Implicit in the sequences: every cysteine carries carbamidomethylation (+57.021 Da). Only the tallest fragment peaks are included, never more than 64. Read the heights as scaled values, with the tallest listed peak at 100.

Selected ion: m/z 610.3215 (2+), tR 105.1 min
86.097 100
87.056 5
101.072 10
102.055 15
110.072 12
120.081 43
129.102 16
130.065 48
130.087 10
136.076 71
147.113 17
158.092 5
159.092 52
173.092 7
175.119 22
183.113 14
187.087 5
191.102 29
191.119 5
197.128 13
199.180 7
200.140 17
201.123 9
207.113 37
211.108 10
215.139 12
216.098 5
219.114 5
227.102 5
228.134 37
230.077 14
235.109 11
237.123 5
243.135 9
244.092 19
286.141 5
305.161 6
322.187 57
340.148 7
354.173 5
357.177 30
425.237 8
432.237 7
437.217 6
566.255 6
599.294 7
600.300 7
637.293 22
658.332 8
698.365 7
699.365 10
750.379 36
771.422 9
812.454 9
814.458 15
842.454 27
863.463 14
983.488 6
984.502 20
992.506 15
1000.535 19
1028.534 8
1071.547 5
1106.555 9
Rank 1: INEILAEDFR
Match confidence: 99%
PTMs: none; Calculated monoisotopic mass: 1218.6245 Da; Protein match: maleylacetoacetate isomerase (gst-43, Q9N4H6); Residues: 189-198; Taxon: Caenorhabditis elegans; Residues the ladder does not order: none
Peak assignments:
86.097	imm(L/I)
322.187	y2
120.081	imm(F)
228.134	b2
750.379	y6
357.177	b3
637.293	y5
175.119	y1
244.092	internal NE
200.140	a2
102.055	imm(E)
992.506	y8
863.463	y7
215.139	internal EI-CO
211.108	b2-NH3
243.135	internal EI
1106.555	y9
340.148	b3-NH3
432.237	y7²⁺
437.217	y3
305.161	y2-NH3
566.255	y4
216.098	internal NE-CO
158.092	y1-NH3
87.056	imm(N)

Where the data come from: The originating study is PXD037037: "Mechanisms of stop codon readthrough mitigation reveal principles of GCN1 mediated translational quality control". Species in the dataset: Caenorhabditis elegans and Homo sapiens. Protease used: trypsin. MS/MS on Q Exactive HF, fragmentation by HCD.